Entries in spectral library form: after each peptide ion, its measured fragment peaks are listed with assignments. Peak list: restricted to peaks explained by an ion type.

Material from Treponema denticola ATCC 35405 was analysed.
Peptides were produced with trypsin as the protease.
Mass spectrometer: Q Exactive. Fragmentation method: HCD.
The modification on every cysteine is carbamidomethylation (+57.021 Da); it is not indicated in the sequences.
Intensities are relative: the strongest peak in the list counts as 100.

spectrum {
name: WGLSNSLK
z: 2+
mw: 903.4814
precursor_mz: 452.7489
718.410   25 "y7+";
661.385   6 "y6+";
548.304   15 "y5+";
461.274   5 "y4+";
347.230   11 "y3+";
289.114   10 "int(SNS)";
271.103   9 "int(SNS-H2O)";
260.198   11 "y2+";
258.145   5 "int(GLS)";
159.092   100 "immonium W";
147.113   41 "y1+";
130.086   28 "y1-NH3+";
129.102   42 "y1-H2O+"
}
Confidence: almost certain